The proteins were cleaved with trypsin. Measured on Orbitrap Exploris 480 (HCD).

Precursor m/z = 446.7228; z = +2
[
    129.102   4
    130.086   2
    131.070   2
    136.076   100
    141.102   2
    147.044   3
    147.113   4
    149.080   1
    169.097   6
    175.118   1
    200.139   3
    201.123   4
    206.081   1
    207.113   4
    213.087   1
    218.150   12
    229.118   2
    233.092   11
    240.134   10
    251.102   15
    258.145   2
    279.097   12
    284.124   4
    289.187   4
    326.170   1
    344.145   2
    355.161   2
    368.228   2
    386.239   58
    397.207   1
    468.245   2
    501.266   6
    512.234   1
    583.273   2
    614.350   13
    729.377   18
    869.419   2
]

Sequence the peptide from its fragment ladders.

Precursor record: m/z 446.7228 | charge 2+ | neutral mass 891.431 Da.

We read the y series from the C-terminus, starting from water plus a proton (19.018):
y1 147.113: +128.095 = K
y2 218.150: +71.037 = A
y3 289.187: +71.037 = A
y4 386.239: +97.052 = P
y5 501.266: +115.027 = D
y6 614.350: +113.084 = L/I
y7 729.377: +115.027 = D
The whole peptide (MH+) lies 163.06 above the last y ion, matching Y

The match is the peptide YDLDPAAK. Its calculated mass is 891.434 Da. Note that the steps do not separate L from I.

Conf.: 99%
Ion assignments: 129.102 = y1-H2O | 130.086 = y1-NH3 | 136.076 = imm Y | 141.102 = int(PA-CO) | 147.113 = y1 | 169.097 = int(PA) | 200.139 = y2-H2O | 201.123 = y2-NH3 | 213.087 = int(DP) | 218.150 = y2 | 229.118 = int(DL) | 240.134 = int(PAA) | 251.102 = a2 | 279.097 = b2 | 284.124 = int(DPA) | 289.187 = y3 | 326.170 = int(LDP) | 344.145 = int(DLD) | 355.161 = int(DPAA) | 368.228 = y4-H2O | 386.239 = y4 | 397.207 = int(LDPA) | 501.266 = y5 | 614.350 = y6 | 729.377 = y7